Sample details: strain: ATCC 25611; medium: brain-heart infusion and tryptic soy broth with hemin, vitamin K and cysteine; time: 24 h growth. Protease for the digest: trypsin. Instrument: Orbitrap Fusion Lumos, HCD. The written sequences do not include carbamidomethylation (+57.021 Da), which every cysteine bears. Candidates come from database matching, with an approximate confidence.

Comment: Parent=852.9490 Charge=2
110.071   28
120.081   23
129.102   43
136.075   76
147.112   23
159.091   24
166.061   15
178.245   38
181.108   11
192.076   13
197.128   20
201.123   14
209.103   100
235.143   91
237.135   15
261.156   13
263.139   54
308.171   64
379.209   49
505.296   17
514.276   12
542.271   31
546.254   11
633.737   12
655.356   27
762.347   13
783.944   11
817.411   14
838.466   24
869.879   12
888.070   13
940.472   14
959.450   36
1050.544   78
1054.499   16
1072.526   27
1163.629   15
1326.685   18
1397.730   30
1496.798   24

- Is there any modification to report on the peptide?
  Yes, the peptide is modified: deamidation on N8.

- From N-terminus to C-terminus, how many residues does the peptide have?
  Residues: 16.

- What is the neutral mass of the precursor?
  Using (m/z − 1.00728) × 2, the mass is 1703.883 Da.

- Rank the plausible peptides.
  AHVAYIPN[Deamidated]GYITGLSK
Confidence in the match: 0.98

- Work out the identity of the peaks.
  209.103 b2
1050.544 y10
136.075 Y immonium
308.171 b3
379.209 b4
129.102 y1-H2O
542.271 b5
1397.730 y13
110.071 H immonium
655.356 b6
1496.798 y14
838.466 y8
147.112 y1
1326.685 y12
505.296 y5
1163.629 y11
237.135 int HV
201.123 int LS
514.276 a5
181.108 a2
546.254 int PN[Deamidated]GYI

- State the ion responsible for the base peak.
  mz=209.103; ion=b2; description=the first 2 residues (AH), charge 1+

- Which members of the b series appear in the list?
  b2, b3, b4, b5 and b6.

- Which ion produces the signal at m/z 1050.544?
  The identity of the m/z 1050.544 peak is y10: the last 10 residues (PNGYITGLSK), charge 1+.